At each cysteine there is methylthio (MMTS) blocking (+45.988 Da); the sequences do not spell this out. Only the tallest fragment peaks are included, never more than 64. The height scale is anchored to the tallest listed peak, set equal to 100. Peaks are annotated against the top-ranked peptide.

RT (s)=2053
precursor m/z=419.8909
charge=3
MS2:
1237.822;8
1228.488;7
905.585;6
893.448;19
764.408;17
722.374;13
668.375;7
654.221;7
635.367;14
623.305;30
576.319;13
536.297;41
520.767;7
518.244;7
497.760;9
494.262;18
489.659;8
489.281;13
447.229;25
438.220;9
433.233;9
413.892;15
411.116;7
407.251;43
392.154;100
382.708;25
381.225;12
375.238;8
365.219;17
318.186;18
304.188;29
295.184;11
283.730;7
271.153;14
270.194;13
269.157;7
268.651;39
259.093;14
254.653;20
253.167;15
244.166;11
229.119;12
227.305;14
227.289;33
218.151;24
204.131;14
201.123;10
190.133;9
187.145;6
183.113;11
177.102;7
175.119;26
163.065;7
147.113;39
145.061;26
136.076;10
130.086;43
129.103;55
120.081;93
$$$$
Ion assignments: y(1) = 147.113, y(2) = 218.151, y(3) = 365.219, y(3)^2 = 183.113, y(4) = 494.262, y(5) = 623.305, y(6) = 722.374, b(2) = 270.194, b(3) = 407.251, b(3)^2 = 204.131, b(4) = 536.297, b(4)^2 = 268.651, b(5) = 635.367, b(5)^2 = 318.186, b(6) = 764.408, b(6)^2 = 382.708, b(7) = 893.448, b(7)^2 = 447.229, b(8)^2 = 520.767, y(1)-18 = 129.103, y(1)-17 = 130.086, y(2)-17 = 201.123, b(2)-17 = 253.167, b(7)-18^2 = 438.220, parent-18^3 = 413.892, int(EV) = 229.119, int(EE) = 259.093, imm(F) = 120.081
Top hit: LRHEVEEFAK - 99%
Formula: C56H88N16O17
Precursor error: -0.4 ppm
Intensity explained: 60%
Bond coverage: 8 of 9
Neutral mass: 1256.651 Da

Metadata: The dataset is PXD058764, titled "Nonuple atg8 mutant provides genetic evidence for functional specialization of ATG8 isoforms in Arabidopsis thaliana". Derived from Arabidopsis thaliana. Sample details: strain: Col-0; material: seedlings, 7-day-old; extract: streptavidin pull-down of biotinylated proteins, on-bead trypsin digest. Protease for the digest: trypsin. MS instrument: Orbitrap Exploris 480 | fragmentation: HCD.